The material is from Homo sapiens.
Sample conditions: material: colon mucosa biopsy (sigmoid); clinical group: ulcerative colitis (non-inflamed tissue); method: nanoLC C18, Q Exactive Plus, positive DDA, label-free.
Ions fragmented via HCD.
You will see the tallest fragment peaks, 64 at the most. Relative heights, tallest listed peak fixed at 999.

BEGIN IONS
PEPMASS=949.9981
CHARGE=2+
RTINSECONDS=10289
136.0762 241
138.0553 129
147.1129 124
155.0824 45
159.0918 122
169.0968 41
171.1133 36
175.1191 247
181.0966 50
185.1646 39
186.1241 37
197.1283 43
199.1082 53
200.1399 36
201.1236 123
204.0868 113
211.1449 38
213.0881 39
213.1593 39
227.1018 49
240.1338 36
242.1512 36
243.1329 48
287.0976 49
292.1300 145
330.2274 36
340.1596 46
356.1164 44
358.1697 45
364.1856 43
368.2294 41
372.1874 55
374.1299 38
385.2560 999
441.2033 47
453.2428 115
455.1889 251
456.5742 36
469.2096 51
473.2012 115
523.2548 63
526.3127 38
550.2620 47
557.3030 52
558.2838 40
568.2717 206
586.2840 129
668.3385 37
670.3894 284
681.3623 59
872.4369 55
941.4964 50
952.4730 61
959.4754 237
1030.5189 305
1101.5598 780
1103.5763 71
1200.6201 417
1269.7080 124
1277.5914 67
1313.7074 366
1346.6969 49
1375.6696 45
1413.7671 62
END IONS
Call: IDGGGSVLVAASSDIGDPLR (99%)
Mods: none | Precursor mass error: +3.8 ppm | Bond coverage: 9 of 19 | Precursor neutral mass: 1897.982 Da | Stretches of unproven order: I1-V7, S12-D14, G16-D17, P18-L19
Fragment ions:
- internal VA, 171.1133
- y1, 175.1191
- internal VL-CO, 185.1646
- a2, 201.1236
- internal PL, 211.1449
- internal DP, 213.0881
- internal VL, 213.1593
- internal VAA, 242.1512
- internal DGGG, 287.0976
- y3-NH3, 368.2294
- y3, 385.2560
- b6-H2O, 469.2096
- y5, 557.3030
- b7-H2O, 568.2717
- b7, 586.2840
- y6, 670.3894
- b8-H2O, 681.3623
- y9, 959.4754
- y10, 1030.5189
- y11, 1101.5598
- y12, 1200.6201
- y13, 1313.7074